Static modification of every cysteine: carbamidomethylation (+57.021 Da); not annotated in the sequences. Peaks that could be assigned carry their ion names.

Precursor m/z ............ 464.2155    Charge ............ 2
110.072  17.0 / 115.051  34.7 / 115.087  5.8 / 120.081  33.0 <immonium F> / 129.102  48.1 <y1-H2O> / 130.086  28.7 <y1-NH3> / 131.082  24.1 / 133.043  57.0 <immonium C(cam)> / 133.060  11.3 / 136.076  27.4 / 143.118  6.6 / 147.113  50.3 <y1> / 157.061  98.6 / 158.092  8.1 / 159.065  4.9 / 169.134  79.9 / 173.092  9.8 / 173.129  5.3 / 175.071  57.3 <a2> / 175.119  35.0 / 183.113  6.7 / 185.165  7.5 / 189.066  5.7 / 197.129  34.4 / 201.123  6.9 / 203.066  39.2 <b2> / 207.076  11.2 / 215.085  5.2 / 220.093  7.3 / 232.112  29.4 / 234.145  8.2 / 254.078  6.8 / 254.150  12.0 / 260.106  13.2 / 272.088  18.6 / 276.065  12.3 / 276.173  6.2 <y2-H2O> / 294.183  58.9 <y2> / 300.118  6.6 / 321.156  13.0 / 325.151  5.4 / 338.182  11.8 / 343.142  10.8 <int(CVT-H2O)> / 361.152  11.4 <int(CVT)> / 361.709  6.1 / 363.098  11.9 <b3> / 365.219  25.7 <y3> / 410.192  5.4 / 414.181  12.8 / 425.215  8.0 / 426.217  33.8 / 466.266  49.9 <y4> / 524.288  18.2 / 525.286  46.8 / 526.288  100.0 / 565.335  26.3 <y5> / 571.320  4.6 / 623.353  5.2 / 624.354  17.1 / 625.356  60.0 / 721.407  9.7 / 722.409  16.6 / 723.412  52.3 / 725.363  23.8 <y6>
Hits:
1) SDCVTAFK [0.99]
Modified residues: only the fixed ones; Chemical formula: C39H62N10O14S; Calculated monoisotopic mass: 926.4168 Da; Matched intensity: 35%; Taxon: Spodoptera frugiperda; Order not shown by the fragments: S1-D2

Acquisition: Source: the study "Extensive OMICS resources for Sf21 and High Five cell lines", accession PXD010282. The study covers Spodoptera frugiperda and Trichoplusia ni. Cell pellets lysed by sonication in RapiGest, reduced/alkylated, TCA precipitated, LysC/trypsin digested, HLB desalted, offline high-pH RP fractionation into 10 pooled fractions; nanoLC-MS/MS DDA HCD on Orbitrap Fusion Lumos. Experimental condition: strain: Sf21; material: cells; extract: tryptic peptides, high pH reversed-phase prefractionated; method: MaxQuant Andromeda peak list, HCD FTMS. Proteins were proteolysed with trypsin. Fragment m/z values are singly charged equivalents where a charge could be assigned, and as recorded otherwise.